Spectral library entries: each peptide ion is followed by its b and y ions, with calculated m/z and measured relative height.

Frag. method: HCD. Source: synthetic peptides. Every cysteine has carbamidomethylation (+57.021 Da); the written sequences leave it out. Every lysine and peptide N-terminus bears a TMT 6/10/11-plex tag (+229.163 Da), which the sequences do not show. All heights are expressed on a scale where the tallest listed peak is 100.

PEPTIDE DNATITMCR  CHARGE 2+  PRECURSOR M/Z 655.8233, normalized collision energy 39
175.119 → 100.0 = y1
335.150 → 16.0 = y2
345.197 → 75.0 = b1
459.240 → 36.0 = b2
466.190 → 14.0 = y3
530.277 → 45.0 = b3
567.238 → 22.0 = y4
631.325 → 96.0 = b4
680.322 → 17.0 = y5
744.409 → 59.0 = b5
781.370 → 16.0 = y6
845.457 → 53.0 = b6
852.407 → 19.0 = y7
966.450 → 60.0 = y8
976.497 → 12.0 = b7
1136.528 → 11.0 = b8

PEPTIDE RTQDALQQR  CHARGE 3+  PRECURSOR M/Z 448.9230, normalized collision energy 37
175.119 → 100.0 = y1
303.178 → 11.0 = y2
365.706 → 58.0 = b4++
401.224 → 33.0 = b5++
431.236 → 30.0 = y3
457.766 → 18.0 = b6++
487.319 → 11.0 = b2
521.796 → 25.0 = b7++
544.320 → 31.0 = y4
615.357 → 44.0 = y5
730.384 → 14.0 = y6
801.442 → 12.0 = b5

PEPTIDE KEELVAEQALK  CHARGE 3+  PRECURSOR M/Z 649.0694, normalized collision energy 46
294.218 → 6.0 = b1++
358.739 → 23.0 = b2++
376.276 → 78.0 = y1
423.260 → 100.0 = b3++
479.802 → 32.0 = b4++
489.360 → 22.0 = y2
529.337 → 27.0 = b5++
560.397 → 16.0 = y3
564.855 → 12.0 = b6++
587.428 → 7.0 = b1
615.369 → 9.0 = y9++
629.376 → 7.0 = b7++
679.890 → 8.0 = y10++
688.456 → 6.0 = y4
716.471 → 8.0 = b2
817.498 → 10.0 = y5
845.513 → 20.0 = b3
888.535 → 8.0 = y6
958.597 → 11.0 = b4
1057.666 → 7.0 = b5

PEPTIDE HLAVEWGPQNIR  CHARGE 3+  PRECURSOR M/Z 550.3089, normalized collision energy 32
175.119 → 18.0 = y1
240.660 → 17.0 = b2++
276.179 → 40.0 = b3++
288.203 → 6.0 = y2
314.182 → 34.0 = y5++
325.713 → 18.0 = b4++
342.693 → 11.0 = y6++
367.229 → 30.0 = b1
390.234 → 26.0 = b5++
402.246 → 14.0 = y3
435.733 → 10.0 = y7++
480.313 → 29.0 = b2
483.274 → 7.0 = b6++
511.785 → 34.0 = b7++
530.305 → 16.0 = y4
551.350 → 77.0 = b3
560.311 → 2.0 = b8++
627.357 → 67.0 = y5
650.419 → 36.0 = b4
684.379 → 100.0 = y6
737.904 → 1.0 = b11++
779.461 → 70.0 = b5
870.458 → 55.0 = y7
965.541 → 5.0 = b6
999.501 → 20.0 = y8
1022.562 → 6.0 = b7
1098.569 → 6.0 = y9

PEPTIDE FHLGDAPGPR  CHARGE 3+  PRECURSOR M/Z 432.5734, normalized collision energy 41
175.119 → 19.0 = y1
213.627 → 8.0 = y4++
257.652 → 21.0 = b2++
272.172 → 8.0 = y2
314.194 → 3.0 = b3++
329.193 → 20.0 = y3
342.705 → 6.0 = b4++
377.239 → 100.0 = b1
400.219 → 16.0 = b5++
426.246 → 40.0 = y4
497.283 → 55.0 = y5
514.298 → 75.0 = b2
612.310 → 6.0 = y6
669.331 → 18.0 = y7
684.403 → 1.0 = b4
782.416 → 3.0 = y8
799.430 → 5.0 = b5

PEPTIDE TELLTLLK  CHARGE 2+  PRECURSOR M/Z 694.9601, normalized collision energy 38
331.218 → 25.0 = b1
376.276 → 100.0 = y1
460.260 → 60.0 = b2
489.360 → 41.0 = y2
573.345 → 48.0 = b3
602.444 → 20.0 = y3
686.429 → 58.0 = b4
703.492 → 37.0 = y4
787.476 → 28.0 = b5
816.576 → 15.0 = y5
900.560 → 15.0 = b6
929.660 → 7.0 = y6
1013.644 → 5.0 = b7

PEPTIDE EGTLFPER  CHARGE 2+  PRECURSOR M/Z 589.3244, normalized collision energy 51
175.119 → 86.0 = y1
304.162 → 3.0 = y2
359.213 → 26.0 = b1
401.214 → 20.0 = y3
416.234 → 38.0 = b2
517.282 → 100.0 = b3
548.283 → 6.0 = y4
630.366 → 25.0 = b4
661.367 → 2.0 = y5
777.434 → 3.0 = b5
819.436 → 4.0 = y7

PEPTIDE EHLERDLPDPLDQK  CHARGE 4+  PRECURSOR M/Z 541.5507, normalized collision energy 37
337.180 → 2.0 = b6+++
359.213 → 2.0 = b1
374.875 → 2.0 = b7+++
376.276 → 20.0 = y1
415.253 → 2.0 = y5++
445.568 → 13.0 = b9+++
447.753 → 1.0 = b5++
496.272 → 3.0 = b2
504.334 → 19.0 = y2
505.267 → 9.0 = b6++
561.809 → 9.0 = b7++
602.330 → 4.0 = y13+++
610.335 → 2.0 = b8++
619.361 → 33.0 = y3
667.849 → 100.0 = b9++
716.375 → 15.0 = b10++
732.445 → 4.0 = y4
772.917 → 2.0 = b11++
830.431 → 2.0 = b12++

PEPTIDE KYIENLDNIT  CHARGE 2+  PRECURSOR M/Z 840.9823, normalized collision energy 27
233.150 → 1.0 = y2
553.834 → 7.0 = b5++
587.428 → 2.0 = b1
610.376 → 9.0 = b6++
667.890 → 54.0 = b7++
724.911 → 100.0 = b8++
750.491 → 1.0 = b2
781.453 → 52.0 = b9++
863.576 → 2.0 = b3
992.618 → 2.0 = b4
1106.661 → 2.0 = b5
1219.745 → 1.0 = b6
1334.772 → 3.0 = b7
1448.815 → 2.0 = b8

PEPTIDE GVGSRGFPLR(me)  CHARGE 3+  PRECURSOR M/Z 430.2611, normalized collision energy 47
189.135 → 100.0 = y1
200.139 → 4.0 = y3++
287.192 → 41.0 = b1
302.219 → 11.0 = y2
343.711 → 17.0 = b5++
372.222 → 14.0 = b6++
386.260 → 27.0 = b2
399.271 → 38.0 = y3
443.282 → 30.0 = b3
445.756 → 5.0 = b7++
452.262 → 3.0 = y8++
530.314 → 13.0 = b4
546.340 → 7.0 = y4
603.361 → 19.0 = y5

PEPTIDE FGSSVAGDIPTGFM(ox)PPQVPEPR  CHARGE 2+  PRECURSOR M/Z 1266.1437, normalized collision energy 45
175.119 → 21.0 = y1
272.172 → 78.0 = y2
377.239 → 23.0 = b1
434.260 → 18.0 = b2
498.267 → 23.0 = y4
521.292 → 27.0 = b3
597.336 → 6.0 = y5
608.324 → 47.0 = b4
707.393 → 25.0 = b5
725.394 → 3.0 = y6
778.430 → 17.0 = b6
822.447 → 6.0 = y7
835.451 → 11.0 = b7
919.500 → 29.0 = y8
950.478 → 100.0 = b8
1063.562 → 15.0 = b9
1318.684 → 2.0 = b12
1465.752 → 2.0 = b13

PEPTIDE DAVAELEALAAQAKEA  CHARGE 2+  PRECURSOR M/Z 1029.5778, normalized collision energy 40
345.197 → 83.0 = b1
416.234 → 100.0 = b2
515.303 → 83.0 = b3
586.340 → 49.0 = b4
647.393 → 25.0 = y4
715.382 → 86.0 = b5
828.466 → 36.0 = b6
846.488 → 19.0 = y6
917.525 → 19.0 = y7
957.509 → 51.0 = b7
1028.546 → 45.0 = b8
1030.609 → 11.0 = y8
1101.646 → 9.0 = y9
1141.630 → 19.0 = b9
1212.667 → 13.0 = b10
1230.689 → 7.0 = y10

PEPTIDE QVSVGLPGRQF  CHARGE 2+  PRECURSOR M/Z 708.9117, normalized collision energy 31
166.086 → 2.0 = y1
358.229 → 56.0 = b1
457.297 → 32.0 = b2
507.267 → 2.0 = y4
544.329 → 24.0 = b3
562.343 → 50.0 = b9++
604.320 → 41.0 = y5
626.372 → 23.0 = b10++
643.398 → 23.0 = b4
700.419 → 100.0 = b5
717.404 → 6.0 = y6
774.426 → 31.0 = y7
813.503 → 81.0 = b6
873.494 → 13.0 = y8
910.556 → 2.0 = b7
960.526 → 51.0 = y9
967.577 → 5.0 = b8
1059.595 → 45.0 = y10